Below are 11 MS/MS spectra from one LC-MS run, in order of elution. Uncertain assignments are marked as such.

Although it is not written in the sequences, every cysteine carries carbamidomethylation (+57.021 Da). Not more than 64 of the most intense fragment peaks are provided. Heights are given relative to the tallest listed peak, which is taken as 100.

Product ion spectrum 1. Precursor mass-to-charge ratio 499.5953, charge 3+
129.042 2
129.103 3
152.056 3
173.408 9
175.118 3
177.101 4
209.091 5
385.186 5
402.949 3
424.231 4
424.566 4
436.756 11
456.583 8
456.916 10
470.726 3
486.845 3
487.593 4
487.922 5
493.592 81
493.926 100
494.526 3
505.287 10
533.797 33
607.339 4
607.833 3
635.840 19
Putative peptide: EPGFGHSVGNALRR
Confidence: probable
Molecular formula: C64H101N23O19
Calculated mass: 1495.7644 Da
Bond coverage: 7 of 13
Species: Ferrimicrobium acidiphilum
Order not fixed by the main ion series: S7-R13
Ions assigned:
129.042 2 ?
129.103 3 ?
152.056 3 ?
173.408 9 ?
175.118 3 y1+
177.101 4 ?
209.091 5 b2-H2O+
385.186 5 ?
402.949 3 ?
424.231 4 y12+++
424.566 4 y12+++ M+1
436.756 11 y8++
456.583 8 y13+++
456.916 10 y13+++ M+1
470.726 3 ?
486.845 3 ?
487.593 4 ?
487.922 5 ?
493.592 81 p-H2O+++
493.926 100 p-NH3+++
494.526 3 ?
505.287 10 y9++
533.797 33 y10++
607.339 4 y11++
607.833 3 ?
635.840 19 y12++

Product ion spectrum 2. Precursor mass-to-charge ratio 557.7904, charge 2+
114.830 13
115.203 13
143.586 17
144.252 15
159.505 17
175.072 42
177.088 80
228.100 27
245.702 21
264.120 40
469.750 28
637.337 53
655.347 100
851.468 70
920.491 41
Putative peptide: APALTNSPVSSA
Confidence: favoured
Ions assigned:
114.830 13 ?
115.203 13 ?
143.586 17 ?
144.252 15 ?
159.505 17 ?
175.072 42 int SS
177.088 80 y2+
228.100 27 ?
245.702 21 ?
264.120 40 y3+
469.750 28 ?
637.337 53 b7-H2O+
655.347 100 b7+
851.468 70 b9+
920.491 41 b10-H2O+

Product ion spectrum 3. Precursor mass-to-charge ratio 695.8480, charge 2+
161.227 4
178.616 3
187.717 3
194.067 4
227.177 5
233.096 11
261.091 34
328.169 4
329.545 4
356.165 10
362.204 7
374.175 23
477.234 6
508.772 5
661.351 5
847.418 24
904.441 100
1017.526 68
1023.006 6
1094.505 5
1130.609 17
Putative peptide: EMILGGQ[Deamidated]AIDSQK
Confidence: probable
Molecular formula: C58H99N15O22S
Calculated mass: 1389.6810 Da
Bond coverage: 7 of 12
Species: Ferrimicrobium acidiphilum
Order not fixed by the main ion series: E1-M2, G6-Q7, A8-I9, S11-K13
Ions assigned:
161.227 4 ?
178.616 3 ?
187.717 3 ?
194.067 4 ?
227.177 5 int IL
233.096 11 a2+
261.091 34 b2+
328.169 4 ?
329.545 4 ?
356.165 10 b3-H2O+
362.204 7 y3+
374.175 23 b3+
477.234 6 y4+
508.772 5 ?
661.351 5 y6+
847.418 24 y8+
904.441 100 y9+
1017.526 68 y10+
1023.006 6 ?
1094.505 5 ?
1130.609 17 y11+

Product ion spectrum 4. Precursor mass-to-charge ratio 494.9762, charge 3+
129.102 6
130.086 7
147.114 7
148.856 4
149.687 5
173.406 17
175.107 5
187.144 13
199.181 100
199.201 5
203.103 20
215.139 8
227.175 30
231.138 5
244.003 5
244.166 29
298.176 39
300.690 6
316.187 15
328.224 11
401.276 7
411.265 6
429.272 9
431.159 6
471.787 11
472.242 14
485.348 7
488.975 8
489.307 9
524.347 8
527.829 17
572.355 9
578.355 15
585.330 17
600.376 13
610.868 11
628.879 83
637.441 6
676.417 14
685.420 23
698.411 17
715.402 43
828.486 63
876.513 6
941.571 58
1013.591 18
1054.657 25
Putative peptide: LLTTILLN[Deamidated]DKLPK
Confidence: secure
Molecular formula: C69H123N15O20
Calculated mass: 1481.9069 Da
Bond coverage: 11 of 12
Species: Ferrimicrobium acidiphilum
Order not fixed by the main ion series: K10-L11
Ions assigned:
129.102 6 y1-H2O+
130.086 7 y1-NH3+
147.114 7 y1+
148.856 4 ?
149.687 5 ?
173.406 17 ?
175.107 5 int TT-CO
187.144 13 int LT-CO
199.181 100 a2+
199.201 5 ?
203.103 20 int TT
215.139 8 int LT
227.175 30 b2+
231.138 5 ?
244.003 5 ?
244.166 29 y2+
298.176 39 int LTT-H2O
300.690 6 y5++
316.187 15 int LTT
328.224 11 b3+
401.276 7 a4+
411.265 6 b4-H2O+
429.272 9 b4+
431.159 6 ?
471.787 11 ?
472.242 14 int LN[Deamidated]DK
485.348 7 y4+
488.975 8 p-H2O+++
489.307 9 p-NH3+++
524.347 8 b5-H2O+
527.829 17 y9++
572.355 9 ?
578.355 15 y10++
585.330 17 ?
600.376 13 y5+
610.868 11 ?
628.879 83 y11++
637.441 6 ?
676.417 14 y12-H2O++
685.420 23 y12++
698.411 17 ?
715.402 43 y6+
828.486 63 y7+
876.513 6 ?
941.571 58 y8+
1013.591 18 ?
1054.657 25 y9+

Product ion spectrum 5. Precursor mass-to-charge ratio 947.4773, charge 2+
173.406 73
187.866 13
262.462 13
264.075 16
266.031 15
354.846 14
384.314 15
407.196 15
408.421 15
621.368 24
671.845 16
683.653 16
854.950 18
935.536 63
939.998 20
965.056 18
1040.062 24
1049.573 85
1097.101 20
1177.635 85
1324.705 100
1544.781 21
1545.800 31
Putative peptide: SVYGYFQNGGSIAYIVR
Confidence: probable
Molecular formula: C88H128N22O25
Calculated mass: 1892.9421 Da
Bond coverage: 7 of 16
Species: Ferrimicrobium acidiphilum
Order not fixed by the main ion series: S1-Y3, G9-I12, A13-R17
Ions assigned:
173.406 73 ?
187.866 13 ?
262.462 13 ?
264.075 16 ?
266.031 15 ?
354.846 14 ?
384.314 15 ?
407.196 15 b4+
408.421 15 ?
621.368 24 y5+
671.845 16 ?
683.653 16 ?
854.950 18 ?
935.536 63 y9+
939.998 20 ?
965.056 18 ?
1040.062 24 ?
1049.573 85 y10+
1097.101 20 ?
1177.635 85 y11+
1324.705 100 y12+
1544.781 21 y14+
1545.800 31 ?

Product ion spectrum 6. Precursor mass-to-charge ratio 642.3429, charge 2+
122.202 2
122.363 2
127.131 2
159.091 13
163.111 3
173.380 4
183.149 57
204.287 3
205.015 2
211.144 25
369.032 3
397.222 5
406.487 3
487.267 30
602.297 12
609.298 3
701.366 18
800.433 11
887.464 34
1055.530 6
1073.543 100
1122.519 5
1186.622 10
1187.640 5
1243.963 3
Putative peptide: PIWSVVDGPWK
Confidence: secure
Molecular formula: C63H90N14O15
Calculated mass: 1282.6710 Da
Bond coverage: 7 of 10
Order not fixed by the main ion series: G8-K11
Ions assigned:
122.202 2 ?
122.363 2 ?
127.131 2 ?
159.091 13 imm(W)
163.111 3 ?
173.380 4 ?
183.149 57 a2+
204.287 3 ?
205.015 2 ?
211.144 25 b2+
369.032 3 ?
397.222 5 b3+
406.487 3 ?
487.267 30 y4+
602.297 12 y5+
609.298 3 ?
701.366 18 y6+
800.433 11 y7+
887.464 34 y8+
1055.530 6 y9-H2O+
1073.543 100 y9+
1122.519 5 ?
1186.622 10 y10+
1187.640 5 ?
1243.963 3 ?

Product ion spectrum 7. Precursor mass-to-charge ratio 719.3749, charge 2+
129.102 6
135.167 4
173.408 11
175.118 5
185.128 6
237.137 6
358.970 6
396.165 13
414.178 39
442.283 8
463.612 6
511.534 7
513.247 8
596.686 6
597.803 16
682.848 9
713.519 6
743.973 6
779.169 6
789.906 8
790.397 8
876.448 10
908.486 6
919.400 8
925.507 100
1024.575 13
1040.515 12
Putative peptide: EFHVPPALWWR
Confidence: favoured
Ions assigned:
129.102 6 ?
135.167 4 ?
173.408 11 ?
175.118 5 y1+
185.128 6 int AL
237.137 6 int HV
358.970 6 ?
396.165 13 b3-H2O+
414.178 39 b3+
442.283 8 ?
463.612 6 ?
511.534 7 ?
513.247 8 b4+
596.686 6 ?
597.803 16 ?
682.848 9 ?
713.519 6 ?
743.973 6 ?
779.169 6 ?
789.906 8 ?
790.397 8 ?
876.448 10 ?
908.486 6 y7-NH3+
919.400 8 ?
925.507 100 y7+
1024.575 13 y8+
1040.515 12 ?

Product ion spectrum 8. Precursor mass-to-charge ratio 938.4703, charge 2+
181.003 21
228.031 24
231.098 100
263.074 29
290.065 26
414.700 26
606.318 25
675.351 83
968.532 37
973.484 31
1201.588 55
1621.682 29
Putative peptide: TIEGLESSGVLDPVQQGF
Confidence: uncertain
Ions assigned:
181.003 21 ?
228.031 24 ?
231.098 100 ?
263.074 29 ?
290.065 26 ?
414.700 26 ?
606.318 25 ?
675.351 83 y6+
968.532 37 ?
973.484 31 b10+
1201.588 55 b12+
1621.682 29 ?

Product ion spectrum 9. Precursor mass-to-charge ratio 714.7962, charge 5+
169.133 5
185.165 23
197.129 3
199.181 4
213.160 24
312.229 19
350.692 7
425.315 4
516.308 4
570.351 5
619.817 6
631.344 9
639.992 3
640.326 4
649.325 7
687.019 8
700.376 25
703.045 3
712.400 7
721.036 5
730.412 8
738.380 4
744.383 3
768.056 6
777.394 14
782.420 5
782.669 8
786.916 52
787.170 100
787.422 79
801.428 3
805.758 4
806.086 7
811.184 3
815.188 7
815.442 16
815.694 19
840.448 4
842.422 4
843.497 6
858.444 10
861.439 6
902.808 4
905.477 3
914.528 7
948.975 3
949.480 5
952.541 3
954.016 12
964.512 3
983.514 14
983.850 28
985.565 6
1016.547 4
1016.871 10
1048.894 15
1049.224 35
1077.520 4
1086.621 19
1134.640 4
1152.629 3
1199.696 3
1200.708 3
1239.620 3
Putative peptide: VLVIPVGSVEQHGPHLPIGTDSHITAALVDELVR via the M+1 peak
Confidence: secure
Molecular formula: C160H262N44O48
Calculated mass: 3567.9413 Da
Bond coverage: 17 of 33
Species: Ferrimicrobium acidiphilum
Order not fixed by the main ion series: V1-L2, S8-L16, I18-D21, S22-H23, E31-R34
Ions assigned:
169.133 5 ?
185.165 23 a2+
197.129 3 ?
199.181 4 ?
213.160 24 b2+
312.229 19 b3+
350.692 7 ?
425.315 4 b4+
516.308 4 y4+
570.351 5 ?
619.817 6 ?
631.344 9 y5+
639.992 3 ?
640.326 4 ?
649.325 7 ?
687.019 8 ?
700.376 25 ?
703.045 3 ?
712.400 7 y13++
721.036 5 ?
730.412 8 y6+
738.380 4 ?
744.383 3 ?
768.056 6 ?
777.394 14 ?
782.420 5 ?
782.669 8 ?
786.916 52 ?
787.170 100 ?
787.422 79 ?
801.428 3 ?
805.758 4 ?
806.086 7 ?
811.184 3 ?
815.188 7 ?
815.442 16 ?
815.694 19 ?
840.448 4 y16-NH3++
842.422 4 ?
843.497 6 y7+
858.444 10 ?
861.439 6 ?
902.808 4 ?
905.477 3 y17++
914.528 7 y8+
948.975 3 ?
949.480 5 ?
952.541 3 ?
954.016 12 y18++
964.512 3 y27+++
983.514 14 y28+++
983.850 28 y28+++ M+1
985.565 6 y9+
1016.547 4 y29+++
1016.871 10 ?
1048.894 15 y30+++
1049.224 35 y30+++ M+1
1077.520 4 ?
1086.621 19 y10+
1134.640 4 ?
1152.629 3 ?
1199.696 3 y11+
1200.708 3 y11+ M+1
1239.620 3 ?

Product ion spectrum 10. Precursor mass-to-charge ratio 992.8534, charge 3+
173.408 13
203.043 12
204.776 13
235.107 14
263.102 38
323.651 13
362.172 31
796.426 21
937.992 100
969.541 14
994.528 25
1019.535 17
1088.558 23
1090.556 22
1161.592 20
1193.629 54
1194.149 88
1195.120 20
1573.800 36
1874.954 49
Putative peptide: unidentified

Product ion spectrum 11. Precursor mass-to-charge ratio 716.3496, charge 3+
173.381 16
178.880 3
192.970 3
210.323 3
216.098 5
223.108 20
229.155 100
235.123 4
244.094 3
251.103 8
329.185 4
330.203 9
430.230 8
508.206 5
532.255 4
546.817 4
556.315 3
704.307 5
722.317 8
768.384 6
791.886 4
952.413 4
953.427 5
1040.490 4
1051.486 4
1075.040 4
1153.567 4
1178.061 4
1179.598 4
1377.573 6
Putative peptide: SYSPTWFTYNELSQITPL
Confidence: uncertain
Ions assigned:
173.381 16 ?
178.880 3 ?
192.970 3 ?
210.323 3 ?
216.098 5 int SQ
223.108 20 a2+
229.155 100 y2+
235.123 4 ?
244.094 3 int NE
251.103 8 b2+
329.185 4 ?
330.203 9 y3+
430.230 8 int SQIT
508.206 5 int TYNE
532.255 4 int PTWF
546.817 4 ?
556.315 3 ?
704.307 5 b6-H2O+
722.317 8 b6+
768.384 6 ?
791.886 4 ?
952.413 4 b8-H2O+
953.427 5 ?
1040.490 4 ?
1051.486 4 ?
1075.040 4 ?
1153.567 4 ?
1178.061 4 ?
1179.598 4 ?
1377.573 6 ?

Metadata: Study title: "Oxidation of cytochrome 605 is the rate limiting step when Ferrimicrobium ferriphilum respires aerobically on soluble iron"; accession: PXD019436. Taxonomy: Ferrimicrobium acidiphilum DSM 19497. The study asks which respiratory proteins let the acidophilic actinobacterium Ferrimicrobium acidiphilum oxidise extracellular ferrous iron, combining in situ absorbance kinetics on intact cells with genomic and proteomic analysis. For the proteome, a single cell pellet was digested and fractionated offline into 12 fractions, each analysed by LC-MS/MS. Conditions of this sample: strain: DSM 19497; material: cells. Protease used: trypsin. Which instrument and fragmentation? Orbitrap Fusion and HCD.